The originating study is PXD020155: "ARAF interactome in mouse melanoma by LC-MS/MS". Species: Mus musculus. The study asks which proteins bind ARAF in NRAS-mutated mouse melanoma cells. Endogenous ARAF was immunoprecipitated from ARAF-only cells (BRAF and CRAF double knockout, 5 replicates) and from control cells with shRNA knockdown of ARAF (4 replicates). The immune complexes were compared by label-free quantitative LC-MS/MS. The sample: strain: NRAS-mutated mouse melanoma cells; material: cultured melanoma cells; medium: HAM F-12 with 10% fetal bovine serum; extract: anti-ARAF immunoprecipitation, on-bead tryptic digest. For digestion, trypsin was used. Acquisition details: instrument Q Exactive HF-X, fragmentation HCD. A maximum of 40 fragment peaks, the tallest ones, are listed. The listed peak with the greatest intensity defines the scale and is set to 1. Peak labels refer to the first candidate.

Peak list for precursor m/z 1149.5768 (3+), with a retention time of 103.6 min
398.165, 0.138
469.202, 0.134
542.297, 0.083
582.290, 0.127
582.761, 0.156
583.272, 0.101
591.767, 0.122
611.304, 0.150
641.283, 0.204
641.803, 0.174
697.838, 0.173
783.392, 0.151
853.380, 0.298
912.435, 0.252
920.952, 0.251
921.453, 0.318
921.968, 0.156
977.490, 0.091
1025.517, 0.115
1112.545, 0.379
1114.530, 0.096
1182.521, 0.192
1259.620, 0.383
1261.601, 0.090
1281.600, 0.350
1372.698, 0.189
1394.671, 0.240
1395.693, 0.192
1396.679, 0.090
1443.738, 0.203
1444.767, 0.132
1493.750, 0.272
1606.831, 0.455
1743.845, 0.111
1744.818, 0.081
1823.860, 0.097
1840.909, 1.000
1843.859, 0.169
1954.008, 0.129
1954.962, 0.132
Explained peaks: 611.304 y5, 783.392 y7, 912.435 y8, 1025.517 y9, 1112.545 y10, 1259.620 y11, 1372.698 y12, 1443.738 y13, 1743.845 y16, 1840.909 y17, 920.952 y17²⁺, 1954.008 y18, 977.490 y18²⁺, 853.380 b8, 1182.521 b11, 591.767 b11²⁺, 1281.600 b12, 1394.671 b13, 697.838 b13²⁺, 1493.750 b14, 1606.831 b15, 1823.860 y17-NH3, 582.761 b11-H2O²⁺, 398.165 internal PGNE, 469.202 internal PGNEA, 542.297 internal PTMVL, 582.290 internal PGNEAL, 921.453 y17²⁺ isotope
Peptide call: KYSGSSGWPTMVLVLPGNEALFSLETASDYVK, fairly confident, 90%
Theoretical neutral mass: 3445.7116 Da | Precursor mass error: -0.9 ppm | Cleavages seen: 15 of 31 | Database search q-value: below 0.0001 | Protein match: E3 ubiquitin-protein ligase MYCBP2 (Mycbp2, Q7TPH6) | Location: 2095-2126 | Taxon: Mus musculus | Precursor neutral mass: 3445.709 Da